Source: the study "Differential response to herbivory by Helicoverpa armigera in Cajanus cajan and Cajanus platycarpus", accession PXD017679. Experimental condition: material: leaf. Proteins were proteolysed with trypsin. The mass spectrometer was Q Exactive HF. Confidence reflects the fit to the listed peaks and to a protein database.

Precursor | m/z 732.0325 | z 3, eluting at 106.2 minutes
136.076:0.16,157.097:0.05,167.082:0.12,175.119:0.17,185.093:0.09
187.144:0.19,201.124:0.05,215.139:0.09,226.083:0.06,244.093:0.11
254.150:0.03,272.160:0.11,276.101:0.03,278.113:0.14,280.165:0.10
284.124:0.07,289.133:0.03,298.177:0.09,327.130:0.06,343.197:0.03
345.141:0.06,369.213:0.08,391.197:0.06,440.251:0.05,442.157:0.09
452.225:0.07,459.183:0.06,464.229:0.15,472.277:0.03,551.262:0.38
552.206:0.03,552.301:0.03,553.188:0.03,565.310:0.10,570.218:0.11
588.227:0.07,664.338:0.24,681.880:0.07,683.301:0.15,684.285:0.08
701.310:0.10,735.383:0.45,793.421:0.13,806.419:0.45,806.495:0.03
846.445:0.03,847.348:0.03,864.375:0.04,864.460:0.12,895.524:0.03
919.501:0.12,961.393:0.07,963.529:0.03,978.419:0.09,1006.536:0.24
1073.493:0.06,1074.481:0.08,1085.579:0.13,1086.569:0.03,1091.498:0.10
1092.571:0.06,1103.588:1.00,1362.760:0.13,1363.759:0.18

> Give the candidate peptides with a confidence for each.
ENTDQIYNIPSLAALSSAMR (0.99)

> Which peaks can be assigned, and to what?
immonium Y (136.08); internal PS-CO (157.10); internal PS-H2O (167.08); y1 (175.12); internal PS (185.09); internal SL (201.12); b2-H2O (226.08); b2 (244.09); internal YN (278.11); internal IPS-H2O (280.17); y2-NH3 (289.13); internal IPS (298.18); b3-H2O (327.13); internal SLAA (343.20); b3 (345.14); internal PSLA (369.21); internal IYN (391.20); internal PSLAA (440.25); b4-H2O (442.16); internal NTDQ (459.18); y4 (464.23); y5 (551.26); y11^2 (552.30); b5-H2O (570.22); b5 (588.23); b6-H2O (683.30); b6-NH3 (684.29); b6 (701.31); y7 (735.38); y8 (806.42); b7-NH3 (847.35); b7 (864.38); y9 (919.50); b8-NH3 (961.39); b8 (978.42); y10 (1006.54); b9-H2O (1073.49); b9-NH3 (1074.48); y11-H2O (1085.58); y11-NH3 (1086.57); b9 (1091.50); y11 (1103.59)
Apparently also in the isolation window: LASLFDQAGTVEVAEVIYNR [z=3] - b3 (272.16); y3 (452.23); y4 (565.31); y6 (793.42); y7 (864.46); y8 (963.53); y9 (1092.57)